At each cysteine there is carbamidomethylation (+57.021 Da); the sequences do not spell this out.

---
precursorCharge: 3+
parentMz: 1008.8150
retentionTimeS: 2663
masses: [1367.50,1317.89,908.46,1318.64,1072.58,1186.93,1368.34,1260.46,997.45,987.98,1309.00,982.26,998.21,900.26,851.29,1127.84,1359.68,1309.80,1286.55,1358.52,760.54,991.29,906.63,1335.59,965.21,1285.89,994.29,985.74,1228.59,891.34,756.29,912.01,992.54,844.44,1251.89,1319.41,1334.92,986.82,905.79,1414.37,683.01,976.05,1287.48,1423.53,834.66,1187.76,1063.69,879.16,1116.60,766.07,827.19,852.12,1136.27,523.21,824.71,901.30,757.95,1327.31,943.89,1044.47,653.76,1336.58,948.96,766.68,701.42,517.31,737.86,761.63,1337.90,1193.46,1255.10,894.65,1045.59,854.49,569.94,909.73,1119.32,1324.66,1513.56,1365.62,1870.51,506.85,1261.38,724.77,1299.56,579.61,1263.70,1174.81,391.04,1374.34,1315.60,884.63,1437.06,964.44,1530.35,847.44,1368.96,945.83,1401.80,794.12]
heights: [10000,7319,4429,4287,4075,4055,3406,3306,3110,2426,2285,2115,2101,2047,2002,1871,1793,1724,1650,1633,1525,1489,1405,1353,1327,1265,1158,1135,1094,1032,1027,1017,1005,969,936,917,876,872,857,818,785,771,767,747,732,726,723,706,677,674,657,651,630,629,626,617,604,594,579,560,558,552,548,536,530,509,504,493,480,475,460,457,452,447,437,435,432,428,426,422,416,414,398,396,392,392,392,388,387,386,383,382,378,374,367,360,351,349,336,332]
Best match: YQVDM(ox)TQNTINGIEDEIGKVNEEVNR
Confidence: 99%
Alternative assignments: -
Mods: oxidation on M5
Calculated monoisotopic mass: 3023.4142 Da
Mass error: +3.0 ppm
Bond coverage: 14 of 25
Order not shown by the fragments: Y1-Q2, Q7-N11, G12-I13, G18-V20, N21-E22, E23-V24, N25-R26
Assignments:
- y4, 517.31
- y10++, 579.61
- y6, 760.54
- y6 13C, 761.63
- y13++, 766.07
- y15++, 851.29
- y24+++, 912.01
- b17-H2O++, 982.26
- b17++, 991.29
- y20++, 1136.27
- y21++, 1186.93
- y22++, 1260.46
- y11, 1286.55
- y11 13C, 1287.48
- y23-H2O++, 1309.00
- y23++, 1317.89
- b11, 1324.66
- y24-H2O++, 1358.52
- b24-H2O++, 1359.68
- y24++, 1367.50
- b24++, 1368.96
- y12, 1401.80

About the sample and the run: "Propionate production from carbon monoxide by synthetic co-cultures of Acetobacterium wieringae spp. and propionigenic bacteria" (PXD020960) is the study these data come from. Species listed for the study: Acetobacterium wieringae and Anaerotignum neopropionicum DSM 3847. Sample conditions: strain: Acetobacterium wieringae strain JM + Anaerotignum neopropionicum DSM 3847; material: cell pellet; treatment: carbon monoxide with 20 mM acetate; medium: basal medium with 1 mM formate, 0.1 g/L yeast extract, 20 mM acetate, CO/N2/CO2 (50:30:20) headspace; time: day 15; extract: SDS lysate, in-gel trypsin digest; fraction: gel slice 2. The protease used was trypsin. The mass spectrometer used was LTQ Orbitrap, with CID as the fragmentation method. Fragment tolerance: 0.5 m/z.